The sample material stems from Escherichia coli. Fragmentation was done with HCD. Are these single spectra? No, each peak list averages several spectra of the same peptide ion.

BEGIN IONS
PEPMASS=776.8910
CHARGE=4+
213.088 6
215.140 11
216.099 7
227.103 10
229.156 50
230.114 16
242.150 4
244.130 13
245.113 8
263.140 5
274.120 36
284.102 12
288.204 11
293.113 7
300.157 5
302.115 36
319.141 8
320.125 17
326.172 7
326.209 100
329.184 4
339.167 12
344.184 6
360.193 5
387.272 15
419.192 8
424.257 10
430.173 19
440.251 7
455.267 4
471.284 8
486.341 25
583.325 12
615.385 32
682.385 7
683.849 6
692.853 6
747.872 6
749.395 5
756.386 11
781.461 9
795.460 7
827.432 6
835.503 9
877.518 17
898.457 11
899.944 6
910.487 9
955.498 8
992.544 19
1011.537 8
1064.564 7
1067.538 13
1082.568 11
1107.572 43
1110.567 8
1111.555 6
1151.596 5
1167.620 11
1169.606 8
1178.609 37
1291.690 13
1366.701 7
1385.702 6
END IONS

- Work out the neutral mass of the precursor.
  Taking the proton mass 1.00728 off the m/z and then multiplying by 4 gives 3103.535 Da.

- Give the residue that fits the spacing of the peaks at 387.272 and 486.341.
  Here the gap is 99.069, a match for valine (V) with its residue mass of 99.068.

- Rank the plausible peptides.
  DWQPEVKLDLDTASSQLADDVYEVVLR, very strong

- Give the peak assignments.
  216.10 [internal SQ], 227.10 [internal PE], 242.15 [internal QL], 263.14 [internal VY], 274.12 [a2], 284.10 [b2-18], 288.20 [y2], 293.11 [internal YE], 300.16 [internal LAD], 302.12 [b2], 326.17 [internal PEV], 329.18 [internal SQL], 387.27 [y3], 430.17 [b3], 486.34 [y4], 615.39 [y5], 682.39 [internal PEVKLD], 877.52 [y7], 992.54 [y8], 1107.57 [y9], 1111.56 [b9], 1178.61 [y10], 1291.69 [y11]

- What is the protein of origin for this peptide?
  Protein-export protein SecB (secB, P0AG86), residues 35 to 61.

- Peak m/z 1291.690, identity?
  The peak at m/z 1291.690 is y11: the last 11 residues (LADDVYEVVLR), charge 1+.

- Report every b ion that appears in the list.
  b2, b3 and b9.